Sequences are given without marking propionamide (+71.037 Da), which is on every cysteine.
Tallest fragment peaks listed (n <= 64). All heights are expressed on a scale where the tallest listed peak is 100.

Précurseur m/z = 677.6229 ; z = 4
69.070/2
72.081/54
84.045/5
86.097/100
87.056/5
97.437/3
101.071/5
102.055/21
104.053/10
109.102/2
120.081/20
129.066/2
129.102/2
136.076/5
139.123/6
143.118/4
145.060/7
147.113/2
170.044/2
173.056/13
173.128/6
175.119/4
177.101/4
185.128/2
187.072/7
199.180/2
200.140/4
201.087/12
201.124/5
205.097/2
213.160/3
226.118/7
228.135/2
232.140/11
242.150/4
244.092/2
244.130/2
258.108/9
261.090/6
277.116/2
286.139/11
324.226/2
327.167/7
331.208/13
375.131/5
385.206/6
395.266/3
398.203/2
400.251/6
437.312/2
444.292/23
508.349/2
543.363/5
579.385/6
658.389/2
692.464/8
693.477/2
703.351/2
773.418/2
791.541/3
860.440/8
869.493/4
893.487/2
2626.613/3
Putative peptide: APILLALVAGEAAGIMENISDDVIVGR, 0.98
Modified residues: none
Calculated monoisotopic mass: 2706.4626 Da
Mass error: -0.0 ppm
Share of listed intensity explained: 74%
Marked peaks: 175.119 y1, 232.140 y2, 331.208 y3, 444.292 y4, 543.363 y5, 658.389 y6, 773.418 y7, 860.440 y8, 395.266 b4, 508.349 b5, 579.385 b6, 692.464 b7, 791.541 b8, 101.071 AG-CO internal, 129.066 AG internal, 173.128 IS-CO internal, 185.128 LA internal, 187.072 GE internal, 200.140 NI-CO internal, 201.087 EA internal, 201.124 IS internal, 213.160 LV internal, 228.135 NI internal, 242.150 AGI internal, 244.092 EN internal, 258.108 AGE internal, 261.090 ME internal, 324.226 PIL internal, 375.131 MEN internal, 437.312 PILL internal, 72.081 imm. V, 84.045 imm. E-H2O, 86.097 imm. L/I, 87.056 imm. N, 102.055 imm. E, 104.053 imm. M

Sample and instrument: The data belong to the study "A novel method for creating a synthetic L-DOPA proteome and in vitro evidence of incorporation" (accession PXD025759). Sample: Homo sapiens. Proteolysis: trypsin. Instrument: Q Exactive.